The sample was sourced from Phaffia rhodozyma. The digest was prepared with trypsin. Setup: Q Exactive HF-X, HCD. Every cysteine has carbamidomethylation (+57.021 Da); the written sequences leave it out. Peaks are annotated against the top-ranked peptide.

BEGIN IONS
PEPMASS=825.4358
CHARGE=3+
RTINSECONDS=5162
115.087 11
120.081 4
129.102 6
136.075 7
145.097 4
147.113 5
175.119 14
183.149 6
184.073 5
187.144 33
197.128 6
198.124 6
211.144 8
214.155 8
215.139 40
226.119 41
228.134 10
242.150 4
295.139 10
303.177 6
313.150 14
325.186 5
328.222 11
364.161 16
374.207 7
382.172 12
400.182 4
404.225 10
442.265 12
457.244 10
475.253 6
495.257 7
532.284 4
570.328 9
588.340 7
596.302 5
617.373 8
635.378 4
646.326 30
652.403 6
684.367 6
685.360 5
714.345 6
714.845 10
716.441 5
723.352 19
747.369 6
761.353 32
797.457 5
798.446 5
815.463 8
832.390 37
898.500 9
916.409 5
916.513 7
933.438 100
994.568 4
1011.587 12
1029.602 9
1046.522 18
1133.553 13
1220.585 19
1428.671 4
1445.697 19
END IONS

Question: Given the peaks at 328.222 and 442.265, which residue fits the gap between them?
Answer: A residue mass of 114.043, that of asparagine (N), matches the observed gap of 114.043.

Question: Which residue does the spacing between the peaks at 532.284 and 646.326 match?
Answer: The interval measures 114.042 and matches asparagine (N), residue mass 114.043.

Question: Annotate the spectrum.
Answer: 175.12: y1 +R; 303.18: y2 +Q; 404.23: y3 +T; 532.28: y4 +Q; 646.33: y5 +N; 761.35: y6 +D; 832.39: y7 +A; 933.44: y8 +T; 1046.52: y9 +I; 1133.55: y10 +S; 1220.59: y11 +S; 1445.70: y13 +PQ; 723.35: y13++; 215.14: b2 +TL; 328.22: b3 +L; 442.27: b4 +N; 652.40: b6 +PL; 815.46: b7 +Y; 916.51: b8 +T; 1029.60: b9 +L; 916.41: y8-NH3; 1428.67: y13-NH3; 714.35: y13-H2O++; 714.85: y13-NH3++; 197.13: b2-H2O; 635.38: b6-NH3; 797.46: b7-H2O; 798.45: b7-NH3; 898.50: b8-H2O; 1011.59: b9-H2O; 187.14: a2; 183.15: int PL-CO; 198.12: int PQ-CO; 211.14: int PL; 226.12: int PQ; 228.13: int LN; 295.14: int PQS-H2O; 313.15: int PQS; 325.19: int LNP; 374.21: int PLY; 400.18: int PQSS; 475.25: int PLYT; 588.34: int PLYTL; 136.08: immonium Y

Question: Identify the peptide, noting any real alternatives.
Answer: TLLNPLYTLPQSSITADNQTQR - confident

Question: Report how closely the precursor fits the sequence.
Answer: Calculated m/z 825.4344 implies an error of +1.7 ppm.

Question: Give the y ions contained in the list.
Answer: y1, y2, y3, y4, y5, y6, y7, y8, y9, y10, y11 and y13.

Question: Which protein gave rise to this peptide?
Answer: FOG: FHA domain (A0A0F7SUG3), residues 709 to 730.

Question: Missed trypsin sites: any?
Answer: None were missed.